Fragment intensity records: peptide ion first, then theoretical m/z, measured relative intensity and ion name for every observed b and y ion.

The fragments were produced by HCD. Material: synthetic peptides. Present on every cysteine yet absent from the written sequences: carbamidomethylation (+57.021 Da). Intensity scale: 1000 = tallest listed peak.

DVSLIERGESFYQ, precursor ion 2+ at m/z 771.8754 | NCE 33
1396.674(126) b12
1328.648(139) y11
1241.616(67) y10
1233.611(549) b11
1128.532(235) y9
1086.543(298) b10
1015.448(258) y8
999.511(236) b9
886.405(87) y7
870.468(18) b8
813.446(95) b7
543.775(16) b10++
528.303(41) b5
457.208(22) y3
415.219(99) b4
310.140(567) y2
302.135(327) b3
215.103(418) b2
147.076(1000) y1

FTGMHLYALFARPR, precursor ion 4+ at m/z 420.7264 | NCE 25
716.388(9) y12++
687.877(21) y11++
646.378(7) y5
622.357(134) y10++
574.244(14) b5
553.827(271) y9++
511.610(1000) y13+++
497.285(211) y8++
477.927(587) y12+++
458.920(39) y11+++
415.753(60) y7++
415.240(276) y10+++
380.235(9) y6++
287.626(6) b5++
272.172(7) y2
249.123(43) b2
175.119(9) y1

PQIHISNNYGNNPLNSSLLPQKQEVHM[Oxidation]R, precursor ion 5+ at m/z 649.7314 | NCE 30
1168.589(309) y9
1087.553(31) b20++
1067.527(46) b9
947.004(109) y16++
943.478(118) y7
904.464(207) b8
898.478(53) y15++
841.936(717) y14++
815.383(116) y6
790.421(38) b7
784.914(256) y13++
741.398(158) y12++
725.347(46) b13++
697.882(83) y11++
687.324(77) y5
676.821(1000) b12++
676.378(27) b6
641.340(229) y10++
619.799(407) b11++
589.346(127) b5
584.798(643) y9++
562.778(120) b10++
558.282(44) y4
536.272(29) y8++
534.267(124) b9++
476.262(124) b4
459.213(31) y3
452.735(255) b8++
395.714(35) b7++
339.203(30) b3
322.154(24) y2
238.634(22) b4++
226.119(193) b2
175.119(43) y1

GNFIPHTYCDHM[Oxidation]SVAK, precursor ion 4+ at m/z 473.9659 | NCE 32
1227.513(80) y10
1126.466(48) y9
963.402(68) y8
861.392(34) y14++
803.372(32) y7
731.316(359) y12++
688.345(70) y6
682.790(300) y11++
614.260(424) y10++
563.736(95) y9++
551.286(71) y5
525.575(35) y13+++
487.880(1000) y12+++
482.205(336) y8++
465.727(241) b8++
455.529(415) y11+++
404.250(77) y4
344.676(77) y6++
319.140(81) b3
317.218(35) y3
218.150(160) y2
172.072(298) b2
159.113(10) y3++
147.113(240) y1

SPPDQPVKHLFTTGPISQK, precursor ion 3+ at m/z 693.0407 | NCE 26
1091.609(21) y10
978.525(161) y9
966.005(20) b18++
947.015(1000) y17++
898.489(69) y16++
840.975(95) y15++
831.457(113) y8
776.946(152) y14++
753.391(42) b14++
730.409(71) y7
724.880(17) b13++
674.356(51) b12++
629.362(72) y6
623.833(89) b11++
614.838(64) y11++
572.340(21) y5
550.298(128) b10++
525.230(61) b5
493.756(16) b9++
362.203(47) y3
185.092(241) b2
147.113(40) y1

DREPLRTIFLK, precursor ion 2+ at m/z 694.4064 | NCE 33
1116.678(45) y9
987.635(114) y8
636.893(1000) y10++
621.354(208) b10++
564.812(112) b9++
491.277(39) b8++
434.735(36) b7++
407.265(36) y3
401.178(198) b3
272.135(141) b2
260.197(183) y2
147.113(532) y1

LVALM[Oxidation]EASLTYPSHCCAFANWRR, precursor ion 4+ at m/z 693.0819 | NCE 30
1187.020(55) y19++
1113.502(283) y18++
1048.981(318) y17++
1013.462(506) y16++
969.946(215) y15++
913.404(536) y14++
862.880(414) y13++
791.682(74) y19+++
781.349(1000) y12++
742.670(52) y18+++
732.822(90) y11++
699.656(74) y17+++
689.306(72) y10++
675.977(62) y16+++
620.777(51) y9++
575.589(64) y13+++
521.235(227) y12+++
459.873(31) y10+++
284.197(316) b3
213.160(418) b2
175.119(60) y1

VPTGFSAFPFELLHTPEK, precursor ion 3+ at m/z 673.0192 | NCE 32
1357.715(96) y11
1210.647(1000) y10
1180.567(75) b11
1113.594(173) y9
966.525(349) y8
910.965(151) y16++
860.441(202) y15++
837.483(335) y7
831.930(59) y14++
807.404(438) b8
758.396(195) y13++
724.399(335) y6
714.880(74) y12++
679.361(197) y11++
660.335(213) b7
611.315(366) y5
605.827(668) y10++
557.301(57) y9++
502.266(44) b5
483.766(44) y8++
474.256(406) y4
419.245(67) y7++
373.208(568) y3
355.198(85) b4
298.176(66) b3
276.155(59) y2
197.128(221) b2
147.113(224) y1

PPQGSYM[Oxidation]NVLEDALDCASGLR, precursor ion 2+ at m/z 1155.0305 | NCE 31
1532.737(395) y14
1418.694(240) y13
1347.589(267) b12
1319.626(992) y12
1232.562(91) b11
1206.542(488) y11
1106.504(551) y20++
1077.499(525) y10
990.435(80) b9
962.472(945) y9
778.351(354) y7
663.324(1000) y6
630.288(110) b6
467.225(212) b5
432.257(62) y4
380.193(84) b4
345.224(84) y3
323.171(263) b3
175.119(243) y1